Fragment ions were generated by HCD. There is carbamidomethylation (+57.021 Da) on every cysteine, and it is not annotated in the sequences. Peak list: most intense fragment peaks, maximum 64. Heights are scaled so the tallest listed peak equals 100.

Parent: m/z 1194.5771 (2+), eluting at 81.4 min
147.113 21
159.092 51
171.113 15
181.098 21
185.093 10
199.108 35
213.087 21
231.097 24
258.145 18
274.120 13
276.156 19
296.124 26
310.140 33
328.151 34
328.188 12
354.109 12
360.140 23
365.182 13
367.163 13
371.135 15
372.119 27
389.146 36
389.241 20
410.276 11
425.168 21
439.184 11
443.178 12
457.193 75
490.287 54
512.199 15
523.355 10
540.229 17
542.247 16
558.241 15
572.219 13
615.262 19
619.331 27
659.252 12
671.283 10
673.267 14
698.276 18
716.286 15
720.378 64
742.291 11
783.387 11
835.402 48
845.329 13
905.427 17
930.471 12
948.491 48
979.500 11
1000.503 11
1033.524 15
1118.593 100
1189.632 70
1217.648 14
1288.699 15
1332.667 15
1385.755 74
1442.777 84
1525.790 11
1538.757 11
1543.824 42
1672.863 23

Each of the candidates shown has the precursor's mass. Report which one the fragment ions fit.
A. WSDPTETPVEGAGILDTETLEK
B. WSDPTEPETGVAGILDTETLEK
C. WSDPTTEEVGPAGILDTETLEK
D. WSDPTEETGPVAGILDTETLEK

D, peptide WSDPTEETGPVAGILDTETLEK.

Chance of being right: 0.99
Assignments: 147.113 y1, 159.092 immonium W, 171.113 int VA, 181.098 int PT-H2O, 185.093 int DP-CO, 199.108 int PT, 213.087 int DP, 231.097 int TE, 258.145 y2-H2O, 274.120 b2, 276.156 y2, 310.140 int PTE-H2O, 328.151 int PTE, 360.140 int TEE, 371.135 b3-H2O, 389.146 b3, 389.241 y3, 443.178 int DPTE, 457.193 int PTEE, 490.287 y4, 558.241 int PTEET, 615.262 int PTEETG, 619.331 y5, 698.276 b6-H2O, 716.286 b6, 720.378 y6, 835.402 y7, 845.329 b7, 930.471 y8-H2O, 948.491 y8, 1000.503 y19++, 1118.593 y10, 1189.632 y11, 1288.699 y12, 1385.755 y13, 1442.777 y14, 1543.824 y15, 1672.863 y16